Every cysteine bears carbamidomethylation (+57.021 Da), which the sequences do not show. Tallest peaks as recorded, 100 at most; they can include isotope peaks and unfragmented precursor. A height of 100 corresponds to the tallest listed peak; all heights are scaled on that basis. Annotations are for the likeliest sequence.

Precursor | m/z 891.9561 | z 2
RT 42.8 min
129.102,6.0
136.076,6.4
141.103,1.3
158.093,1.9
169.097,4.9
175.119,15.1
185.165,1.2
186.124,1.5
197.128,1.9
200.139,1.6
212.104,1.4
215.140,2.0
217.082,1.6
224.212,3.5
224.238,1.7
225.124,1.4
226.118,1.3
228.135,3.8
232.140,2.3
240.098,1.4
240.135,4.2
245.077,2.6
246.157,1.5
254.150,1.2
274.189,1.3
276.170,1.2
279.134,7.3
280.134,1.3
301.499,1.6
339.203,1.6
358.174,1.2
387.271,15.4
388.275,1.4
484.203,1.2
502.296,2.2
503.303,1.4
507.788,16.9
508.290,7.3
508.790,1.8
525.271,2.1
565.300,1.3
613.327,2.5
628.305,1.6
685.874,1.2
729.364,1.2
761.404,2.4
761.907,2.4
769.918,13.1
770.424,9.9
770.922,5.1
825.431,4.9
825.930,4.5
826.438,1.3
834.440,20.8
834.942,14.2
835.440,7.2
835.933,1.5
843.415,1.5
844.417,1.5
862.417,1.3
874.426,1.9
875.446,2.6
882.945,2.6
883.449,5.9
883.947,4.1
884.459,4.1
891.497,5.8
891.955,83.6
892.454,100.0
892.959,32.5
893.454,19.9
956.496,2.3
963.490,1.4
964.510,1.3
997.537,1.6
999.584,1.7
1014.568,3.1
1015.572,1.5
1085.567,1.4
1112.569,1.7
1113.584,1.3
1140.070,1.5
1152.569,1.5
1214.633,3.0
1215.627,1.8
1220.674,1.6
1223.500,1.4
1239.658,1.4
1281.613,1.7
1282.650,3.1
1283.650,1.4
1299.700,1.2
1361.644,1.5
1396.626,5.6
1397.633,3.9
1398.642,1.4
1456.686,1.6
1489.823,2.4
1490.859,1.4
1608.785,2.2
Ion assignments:
  892.454 p++ iso1
  891.955 p++
  892.959 p++ iso2
  834.440 y16++
  893.454 p++ iso3
  507.788 y9++
  387.271 y3
  175.119 y1
  834.942 y16++ iso1
  769.918 y15++
  770.424 y15++ iso1
  508.290 y9++ iso1
  835.440 y16++ iso2
  1396.626 b14
  770.922 y15++ iso2
  825.431 y16-H2O++
  169.097 internal PA
  825.930 y16-H2O++ iso1
  240.135 internal PAA
  1397.633 b14 iso1
  228.135 internal LGG
  1014.568 y9
  882.945 p-H2O++
  245.077 b2
  613.327 y5-H2O
  761.907 y15-NH3++ iso1
  761.404 y15-NH3++
  502.296 y4
  1608.785 b16
  158.093 y1-NH3
  508.790 y9++ iso2
  1112.569 y10-NH3
  1281.613 b13
  997.537 y9-NH3
  217.082 a2
  1152.569 b12
  1015.572 y9 iso1
  388.275 y3 iso1
  503.303 y4 iso1
  1398.642 b14 iso2
  565.300 y10++
  274.189 y2
  826.438 y16-H2O++ iso2
  141.103 internal PA-CO
  1299.700 y12
  685.874 y13++
  484.203 b5
Call: DEPAAGLDLGGREDLVR
Chance of being right: 99%
Modifications: none | Elemental formula: C74H123N23O28 | Calculated monoisotopic mass: 1781.8908 Da | Error: +3.8 ppm | Share of listed intensity explained: 79% | Backbone bonds with an ion: 11 of 16 | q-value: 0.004 | Protein match: ABC transporter ATP-binding protein (OGH68_07805, A0ABY6I341) | Protein positions: 168-184 | Termini: one end was not made by the enzyme | Order not fixed by the main ion series: P3-A4, G6-L7, L9-R12

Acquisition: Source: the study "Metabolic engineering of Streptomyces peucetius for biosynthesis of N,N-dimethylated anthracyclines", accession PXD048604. Organism of origin: Streptomyces peucetius subsp. caesius. Proteins were cut into peptides with trypsin. Spectra were recorded on Q Exactive HF using HCD fragmentation.